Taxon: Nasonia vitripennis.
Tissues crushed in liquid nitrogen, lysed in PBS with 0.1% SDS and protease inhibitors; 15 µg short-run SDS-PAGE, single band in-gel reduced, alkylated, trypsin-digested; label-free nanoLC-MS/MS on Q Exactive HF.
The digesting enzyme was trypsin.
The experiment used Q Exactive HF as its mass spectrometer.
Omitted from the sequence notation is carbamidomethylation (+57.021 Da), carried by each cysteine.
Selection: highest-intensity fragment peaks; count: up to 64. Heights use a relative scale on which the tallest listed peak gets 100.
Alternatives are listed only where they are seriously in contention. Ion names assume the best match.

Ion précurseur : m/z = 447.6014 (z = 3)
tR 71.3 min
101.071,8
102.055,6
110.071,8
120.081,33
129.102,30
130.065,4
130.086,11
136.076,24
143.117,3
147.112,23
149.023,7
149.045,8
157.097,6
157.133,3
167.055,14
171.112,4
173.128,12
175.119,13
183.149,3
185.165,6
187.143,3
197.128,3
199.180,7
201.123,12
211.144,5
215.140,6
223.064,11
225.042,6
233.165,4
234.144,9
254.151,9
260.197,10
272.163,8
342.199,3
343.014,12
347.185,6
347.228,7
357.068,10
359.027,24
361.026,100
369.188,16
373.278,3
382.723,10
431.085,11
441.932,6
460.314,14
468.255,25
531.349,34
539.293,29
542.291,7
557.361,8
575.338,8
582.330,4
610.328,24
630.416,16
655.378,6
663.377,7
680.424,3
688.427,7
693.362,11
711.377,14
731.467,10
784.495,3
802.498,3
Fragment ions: y1 at 147.11 | y2 at 260.20 | y3 at 373.28 | y3 2+ at 187.14 | y4 at 460.31 | y5 at 531.35 | y6 at 630.42 | y7 at 731.47 | y8 at 802.50 | b3 at 369.19 | b4 at 468.26 | b5 at 539.29 | b6 at 610.33 | b7 at 711.38 | y1-H2O at 129.10 | y1-NH3 at 130.09 | y8-H2O at 784.50 | b7-H2O at 693.36 | b7-H2O 2+ at 347.19 | a6 at 582.33
Ranking:
1. RPDVAATVASLLK	very strong, 99%
Modifications: none | Formula: C59H105N17O18 | Calculated mass: 1339.7823 Da | Precursor error: +0.0 ppm | Intensity explained: 38% | Cleavages seen: 10 of 12 | From protein: DHHA2 domain-containing protein (A0A7M7Q632) | Position in protein: 168-180 | Organism: Nasonia vitripennis